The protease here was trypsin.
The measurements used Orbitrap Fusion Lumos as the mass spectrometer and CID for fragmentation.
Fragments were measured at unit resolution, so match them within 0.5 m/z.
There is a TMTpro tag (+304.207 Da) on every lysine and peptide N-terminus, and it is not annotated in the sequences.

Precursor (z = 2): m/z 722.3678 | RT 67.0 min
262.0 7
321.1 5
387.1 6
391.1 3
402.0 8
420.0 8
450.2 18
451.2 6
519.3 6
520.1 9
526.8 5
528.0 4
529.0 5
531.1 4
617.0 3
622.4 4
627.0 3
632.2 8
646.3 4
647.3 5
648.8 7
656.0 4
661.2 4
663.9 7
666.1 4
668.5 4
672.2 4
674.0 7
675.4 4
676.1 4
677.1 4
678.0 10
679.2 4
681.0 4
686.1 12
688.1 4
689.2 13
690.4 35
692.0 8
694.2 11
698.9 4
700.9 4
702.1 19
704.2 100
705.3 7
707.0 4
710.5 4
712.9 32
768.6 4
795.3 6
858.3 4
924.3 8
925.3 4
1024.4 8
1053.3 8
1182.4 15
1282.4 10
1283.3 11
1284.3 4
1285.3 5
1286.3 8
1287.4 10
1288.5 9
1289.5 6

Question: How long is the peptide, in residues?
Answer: Residue count: 9.

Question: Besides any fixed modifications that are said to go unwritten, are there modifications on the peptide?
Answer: No, nothing to report.

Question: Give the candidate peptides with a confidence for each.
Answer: DVIYEEESR (99%)

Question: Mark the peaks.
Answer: 262.0: y2+, 391.1: y3+, 420.0: b1+, 519.3: b2+, 520.1: y4+, 632.2: b3+, 712.9: p-H2O++, 795.3: b4+, 924.3: b5+, 1024.4: y8+, 1053.3: b6+, 1182.4: b7+

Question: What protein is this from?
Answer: DNA-binding protein SATB2 (SATB2, Q9UPW6), residues 553 to 561.

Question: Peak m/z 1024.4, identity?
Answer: Identity of m/z 1024.4: y8+ - the last 8 residues (VIYEEESR), charge 1+.

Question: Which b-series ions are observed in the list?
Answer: b1, b2, b3, b4, b5, b6 and b7.